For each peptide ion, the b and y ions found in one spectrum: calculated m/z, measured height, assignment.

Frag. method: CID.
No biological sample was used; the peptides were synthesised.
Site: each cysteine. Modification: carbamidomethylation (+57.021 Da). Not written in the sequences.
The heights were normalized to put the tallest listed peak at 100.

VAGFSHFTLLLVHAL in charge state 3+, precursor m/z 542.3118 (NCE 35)
171.113 2 <b2+> | 333.221 4 <y6++> | 340.198 2 <y3+> | 389.763 3 <y7++> | 424.208 4 <b8++> | 439.266 14 <y4+> |
440.287 5 <y8++> | 480.751 4 <b9++> | 552.350 11 <y5+> | 593.835 18 <b11++> | 625.866 7 <y11++> | 665.434 10 <y6+> |
699.401 3 <y12++> | 711.898 2 <b13++> | 727.911 100 <y13++> | 746.362 2 <b7+> | 747.417 3 <b14++> | 763.430 22 <y14++> |
778.519 2 <y7+> | 847.410 2 <b8+> | 960.494 4 <b9+> | 1073.578 1 <b10+>

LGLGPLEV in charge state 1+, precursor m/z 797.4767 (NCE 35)
247.129 2 <y2+> | 341.218 1 <b4+> | 438.271 10 <b5+> | 457.266 45 <y4+> | 514.287 41 <y5+> | 551.355 39 <b6+> |
627.371 53 <y6+> | 680.398 100 <b7+> | 684.393 15 <y7+>

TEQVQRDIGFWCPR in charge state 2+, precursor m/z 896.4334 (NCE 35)
272.172 4 <y2+> | 359.156 3 <b3+> | 432.202 6 <y3+> | 458.225 2 <b4+> | 468.231 1 <y7++> | 586.283 2 <b5+> |
603.795 3 <y9++> | 618.282 10 <y4+> | 667.825 5 <y10++> | 680.836 2 <b11++> | 717.359 6 <y11++> | 742.384 9 <b6+> |
760.851 19 <b12++> | 765.350 9 <y5+> | 781.388 100 <y12++> | 822.372 29 <y6+> | 845.910 7 <y13++> | 857.411 68 <b7+> |
935.456 71 <y7+> | 970.495 8 <b8+> | 1027.517 3 <b9+> | 1050.483 21 <y8+> | 1174.585 15 <b10+> | 1334.642 1 <y10+> |
1360.664 12 <b11+> | 1520.695 10 <b12+> | 1561.769 1 <y12+> | 1617.748 1 <b13+>